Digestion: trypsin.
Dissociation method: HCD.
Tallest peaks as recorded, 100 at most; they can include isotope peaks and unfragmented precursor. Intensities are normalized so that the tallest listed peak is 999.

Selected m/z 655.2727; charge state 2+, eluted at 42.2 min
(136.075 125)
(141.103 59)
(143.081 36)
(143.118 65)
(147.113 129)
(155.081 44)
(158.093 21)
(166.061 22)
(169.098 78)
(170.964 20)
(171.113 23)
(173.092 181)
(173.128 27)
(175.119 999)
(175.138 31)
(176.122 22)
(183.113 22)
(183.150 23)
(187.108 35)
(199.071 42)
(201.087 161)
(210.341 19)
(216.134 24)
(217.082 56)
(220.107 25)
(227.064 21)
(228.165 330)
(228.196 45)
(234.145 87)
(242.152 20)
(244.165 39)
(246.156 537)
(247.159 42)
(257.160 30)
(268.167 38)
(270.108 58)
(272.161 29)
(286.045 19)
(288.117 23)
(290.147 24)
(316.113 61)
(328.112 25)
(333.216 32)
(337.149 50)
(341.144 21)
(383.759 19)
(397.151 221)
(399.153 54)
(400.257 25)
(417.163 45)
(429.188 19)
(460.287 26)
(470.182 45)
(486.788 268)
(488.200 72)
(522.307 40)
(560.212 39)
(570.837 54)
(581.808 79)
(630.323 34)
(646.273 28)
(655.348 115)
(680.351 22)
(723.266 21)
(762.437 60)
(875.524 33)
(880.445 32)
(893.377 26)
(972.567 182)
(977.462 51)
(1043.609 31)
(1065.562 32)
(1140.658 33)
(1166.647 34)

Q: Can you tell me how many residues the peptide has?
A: Length: 11 residues.

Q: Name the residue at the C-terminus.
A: Arginine, symbol R.

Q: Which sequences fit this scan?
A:
* AEDTAVYYC[Trioxidation]AR (0.90)

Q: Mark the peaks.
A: 136.08 -> imm. Y | 143.12 -> internal AV-CO | 158.09 -> y1-NH3 | 171.11 -> internal AV | 173.09 -> a2 | 175.12 -> y1 | 176.12 -> y1 isotope | 199.07 -> internal DT-H2O | 201.09 -> b2 | 217.08 -> internal DT | 246.16 -> y2 | 247.16 -> y2 isotope | 272.16 -> internal TAV | 288.12 -> a3 | 316.11 -> b3 | 397.15 -> y3 | 399.15 -> b4-H2O | 417.16 -> b4 | 470.18 -> b5-H2O | 488.20 -> b5 | 560.21 -> y4 | 646.27 -> p-H2O 2+ | 723.27 -> y5 | 893.38 -> y7

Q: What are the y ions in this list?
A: y1, y2, y3, y4, y5 and y7.

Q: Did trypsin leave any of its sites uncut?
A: None were missed.

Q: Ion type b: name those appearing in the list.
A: b2, b3, b4 and b5.